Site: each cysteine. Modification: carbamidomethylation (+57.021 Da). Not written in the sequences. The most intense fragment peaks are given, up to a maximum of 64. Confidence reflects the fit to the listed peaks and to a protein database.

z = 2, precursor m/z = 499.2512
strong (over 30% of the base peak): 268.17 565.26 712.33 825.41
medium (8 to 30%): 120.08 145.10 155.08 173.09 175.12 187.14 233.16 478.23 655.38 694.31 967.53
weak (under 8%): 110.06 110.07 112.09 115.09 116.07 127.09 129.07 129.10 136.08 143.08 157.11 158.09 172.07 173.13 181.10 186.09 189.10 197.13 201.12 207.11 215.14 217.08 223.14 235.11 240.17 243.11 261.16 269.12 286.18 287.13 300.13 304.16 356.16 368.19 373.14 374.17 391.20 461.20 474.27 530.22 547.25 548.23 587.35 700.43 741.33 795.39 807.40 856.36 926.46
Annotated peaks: 712.33 y6, 565.26 y5, 825.41 y7, 268.17 b3-18, 175.12 y1, 120.08 imm(F), 145.10 a2, 173.09 b2, 233.16 internal-LF-28, 478.23 y4, 187.14 internal-TL-28, 155.08 b2-18, 694.31 y6-18, 261.16 internal-LF, 215.14 internal-TL, 374.17 y3-17, 807.40 y7-18, 197.13 internal-TL-18, 158.09 y1-17, 391.20 y3, 287.13 y2-17, 548.23 y5-17, 547.25 y5-18, 207.11 internal-FS-28, 235.11 internal-FS, 304.16 y2, 217.08 internal-SE, 461.20 y4-17, 286.18 b3, 926.46 y8, 112.09 imm(R-17), 157.11 y1-18
ID: ATLFSSSER
Assignment confidence: confident
Modified residues: none
Chemical formula: C42H68N12O16
Error: +0.2 ppm
Share of listed intensity explained: 84%
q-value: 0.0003
Observed mass: 996.488 Da

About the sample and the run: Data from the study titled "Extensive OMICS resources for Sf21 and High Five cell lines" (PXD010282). Species listed for the study: Spodoptera frugiperda and Trichoplusia ni. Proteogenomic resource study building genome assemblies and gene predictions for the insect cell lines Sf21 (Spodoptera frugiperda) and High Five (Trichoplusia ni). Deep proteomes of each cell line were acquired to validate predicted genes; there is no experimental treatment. Digestion: trypsin. Note that fragments of known charge are reported as if singly charged.